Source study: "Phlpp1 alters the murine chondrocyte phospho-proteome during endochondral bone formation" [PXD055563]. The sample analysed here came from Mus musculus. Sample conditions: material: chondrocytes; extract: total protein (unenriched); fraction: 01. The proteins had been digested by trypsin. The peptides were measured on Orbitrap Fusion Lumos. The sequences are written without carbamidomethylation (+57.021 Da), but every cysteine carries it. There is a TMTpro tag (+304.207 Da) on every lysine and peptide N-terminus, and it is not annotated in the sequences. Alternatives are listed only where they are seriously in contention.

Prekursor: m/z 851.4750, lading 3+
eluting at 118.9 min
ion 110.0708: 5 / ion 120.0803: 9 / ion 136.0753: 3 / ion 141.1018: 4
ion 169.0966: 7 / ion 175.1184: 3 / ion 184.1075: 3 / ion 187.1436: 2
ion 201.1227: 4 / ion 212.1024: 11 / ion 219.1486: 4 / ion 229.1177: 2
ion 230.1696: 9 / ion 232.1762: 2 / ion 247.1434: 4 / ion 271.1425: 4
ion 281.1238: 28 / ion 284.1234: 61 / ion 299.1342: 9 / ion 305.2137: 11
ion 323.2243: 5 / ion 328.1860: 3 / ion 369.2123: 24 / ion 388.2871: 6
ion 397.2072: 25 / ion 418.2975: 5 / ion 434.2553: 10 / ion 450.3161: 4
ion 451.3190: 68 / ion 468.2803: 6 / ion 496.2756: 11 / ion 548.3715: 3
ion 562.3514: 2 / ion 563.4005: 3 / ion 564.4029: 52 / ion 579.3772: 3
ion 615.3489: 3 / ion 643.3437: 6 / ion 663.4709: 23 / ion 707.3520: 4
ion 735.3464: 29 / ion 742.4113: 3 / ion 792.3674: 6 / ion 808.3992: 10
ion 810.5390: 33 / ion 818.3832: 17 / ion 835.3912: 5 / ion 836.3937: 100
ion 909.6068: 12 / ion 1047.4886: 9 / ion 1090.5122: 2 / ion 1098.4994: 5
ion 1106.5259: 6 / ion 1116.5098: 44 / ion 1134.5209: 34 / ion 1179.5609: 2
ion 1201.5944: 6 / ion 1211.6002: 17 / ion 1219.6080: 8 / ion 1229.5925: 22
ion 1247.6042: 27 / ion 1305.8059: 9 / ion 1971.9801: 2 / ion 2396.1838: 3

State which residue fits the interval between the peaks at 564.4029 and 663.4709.
The residue matching the gap of 99.0680 is valine (V), residue mass 99.0684.

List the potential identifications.
EGDETPNSIPADIVFVIK
Estimated confidence: high, 99%
Competing matches: -

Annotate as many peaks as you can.
836.3937 -> b5, 451.3190 -> y1, 284.1234 -> int PAD, 564.4029 -> y2, 1116.5098 -> b8-H2O, 1134.5209 -> b8, 810.5390 -> y4, 735.3464 -> b4, 281.1238 -> int PNS-H2O, 1247.6042 -> b9, 397.2072 -> int IPAD, 369.2123 -> int SIPA, 663.4709 -> y3, 1229.5925 -> b9-H2O, 818.3832 -> b5-H2O, 909.6068 -> y5, 496.2756 -> int PADIV, 212.1024 -> int PN, 305.2137 -> whole tag, 808.3992 -> a5, 434.2553 -> b1, 1305.8059 -> y9, 120.0803 -> immonium F, 299.1342 -> int PNS, 1047.4886 -> b7, 1219.6080 -> a9, 169.0966 -> int PA, 643.3437 -> int PADIVF, 1106.5259 -> a8, 201.1227 -> int SI, 141.1018 -> int PA-CO, 247.1434 -> int VF, 707.3520 -> a4, 219.1486 -> int VF-CO, 328.1860 -> int DIV, 184.1075 -> int PN-CO, 229.1177 -> int DI, 1971.9801 -> b16-NH3

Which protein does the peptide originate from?
DnaJ homolog subfamily B member 4 (Dnajb4, Q9D832), residues 219 to 236.

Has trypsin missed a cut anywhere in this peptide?
Missed cleavages: none.